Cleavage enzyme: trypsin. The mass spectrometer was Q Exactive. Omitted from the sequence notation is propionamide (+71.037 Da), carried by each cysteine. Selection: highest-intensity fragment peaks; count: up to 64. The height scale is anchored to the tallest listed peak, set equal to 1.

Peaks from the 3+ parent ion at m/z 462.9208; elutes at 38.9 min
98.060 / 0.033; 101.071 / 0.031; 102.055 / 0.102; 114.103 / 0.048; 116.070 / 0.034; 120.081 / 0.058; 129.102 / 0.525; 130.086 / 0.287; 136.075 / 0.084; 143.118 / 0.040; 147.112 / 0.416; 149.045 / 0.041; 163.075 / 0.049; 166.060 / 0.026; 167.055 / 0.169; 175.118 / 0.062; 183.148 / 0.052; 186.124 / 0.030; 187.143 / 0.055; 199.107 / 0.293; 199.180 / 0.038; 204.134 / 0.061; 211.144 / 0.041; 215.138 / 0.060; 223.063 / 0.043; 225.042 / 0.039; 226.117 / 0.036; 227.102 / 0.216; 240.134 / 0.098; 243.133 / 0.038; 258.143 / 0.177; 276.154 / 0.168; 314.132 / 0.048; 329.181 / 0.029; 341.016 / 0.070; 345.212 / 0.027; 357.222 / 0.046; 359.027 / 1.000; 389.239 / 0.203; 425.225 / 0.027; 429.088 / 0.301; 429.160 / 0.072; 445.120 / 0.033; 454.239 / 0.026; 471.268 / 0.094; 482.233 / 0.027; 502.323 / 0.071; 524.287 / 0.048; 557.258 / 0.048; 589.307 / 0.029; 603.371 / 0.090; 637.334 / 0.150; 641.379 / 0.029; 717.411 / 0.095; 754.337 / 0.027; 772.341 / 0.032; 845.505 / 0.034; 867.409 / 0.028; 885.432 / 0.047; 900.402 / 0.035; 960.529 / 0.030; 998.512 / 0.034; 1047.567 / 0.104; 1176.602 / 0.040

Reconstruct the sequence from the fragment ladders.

The precursor is at m/z 462.9208, its charge is 3+, and its neutral mass is 1385.741 Da.

Reading the y ions from the C-terminus, with water plus a proton (19.018) as the start:
y1 147.112: +128.094 = K
y2 276.154: +129.042 = E
y3 389.239: +113.085 = L/I
y4 502.323: +113.084 = L/I
y5 603.371: +101.048 = T
y6 717.411: +114.040 = N
y7 845.505: +128.094 = K
y8 960.529: +115.024 = D
y9 1047.567: +87.038 = S
y10 1176.602: +129.035 = E
Taking the last y ion from MH+ leaves 210.15 = maybe L/I + P; order not shown

Take a proton (1.007) as the start and read the b series from the N-terminus:
b2 211.144: +210.137 = maybe L/I + P; order not shown
b? 885.432: +674.288 = unidentified residues
b? 998.512: +113.080 = L/I
What remains between the final b ion and the whole peptide (MH+, less water)? 370.23 = unidentified residues

Partial sequence: {210.137}ESDKNTLLEK. L is written for L/I.

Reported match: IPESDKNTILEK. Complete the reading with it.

IP accounts for the 210.137 gap (calc. 210.137).
The peptide's calculated mass is 1385.740 Da.

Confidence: confident, 99%
Peak labels: y1 = 147.112, y2 = 276.154, y3 = 389.239, y4 = 502.323, y5 = 603.371, y6 = 717.411, y7 = 845.505, y8 = 960.529, y9 = 1047.567, y9^2+ = 524.287, y10 = 1176.602, y11^2+ = 637.334, y11^3+ = 425.225, b2 = 211.144, b8 = 885.432, b9 = 998.512, y1-H2O = 129.102, y1-NH3 = 130.086, y2-H2O = 258.143, b8-H2O = 867.409, a2 = 183.148, int(PES) = 314.132, int(NTI) = 329.181, int(PESD) = 429.160, int(PESDK) = 557.258, imm E = 102.055